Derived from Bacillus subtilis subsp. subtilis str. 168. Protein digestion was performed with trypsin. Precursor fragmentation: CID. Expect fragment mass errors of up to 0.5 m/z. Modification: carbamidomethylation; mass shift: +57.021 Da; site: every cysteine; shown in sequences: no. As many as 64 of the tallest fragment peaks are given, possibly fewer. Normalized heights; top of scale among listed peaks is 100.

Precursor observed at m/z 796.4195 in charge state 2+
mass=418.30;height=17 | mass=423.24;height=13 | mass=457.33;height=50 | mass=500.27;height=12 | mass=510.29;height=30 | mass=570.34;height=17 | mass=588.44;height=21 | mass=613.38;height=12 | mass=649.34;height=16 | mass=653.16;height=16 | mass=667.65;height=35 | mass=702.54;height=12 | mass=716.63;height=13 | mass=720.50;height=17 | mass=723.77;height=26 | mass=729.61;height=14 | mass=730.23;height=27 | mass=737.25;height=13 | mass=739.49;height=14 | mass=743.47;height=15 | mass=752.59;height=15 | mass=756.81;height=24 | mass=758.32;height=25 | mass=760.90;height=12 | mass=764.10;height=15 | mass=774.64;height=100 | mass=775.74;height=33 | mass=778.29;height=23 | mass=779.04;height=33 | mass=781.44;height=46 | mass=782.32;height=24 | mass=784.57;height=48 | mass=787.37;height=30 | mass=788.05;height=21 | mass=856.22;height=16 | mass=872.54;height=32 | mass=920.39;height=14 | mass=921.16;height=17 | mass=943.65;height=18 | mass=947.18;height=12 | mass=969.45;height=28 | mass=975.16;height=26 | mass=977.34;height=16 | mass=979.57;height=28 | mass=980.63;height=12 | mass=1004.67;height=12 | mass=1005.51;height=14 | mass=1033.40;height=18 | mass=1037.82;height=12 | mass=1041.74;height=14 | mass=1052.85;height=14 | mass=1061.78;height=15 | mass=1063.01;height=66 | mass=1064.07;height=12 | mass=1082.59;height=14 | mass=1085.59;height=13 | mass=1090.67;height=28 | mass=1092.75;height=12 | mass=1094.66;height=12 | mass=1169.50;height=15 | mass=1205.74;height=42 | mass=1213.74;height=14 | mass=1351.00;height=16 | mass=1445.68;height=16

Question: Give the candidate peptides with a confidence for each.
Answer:
1. DTAVDFANGLGLGLTK	0.99

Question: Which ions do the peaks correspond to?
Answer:
418.30  y4
588.44  y6 +GL
872.54  y9 +NGL
943.65  y10 +A
1090.67  y11 +F
1205.74  y12 +D
653.16  y13++ +V
649.34  b6
720.50  b7 +A
1445.68  b15
787.37  precursor-H2O++

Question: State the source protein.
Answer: Penicillin-binding protein 1A/1B (ponA, P39793), residues 461 to 476.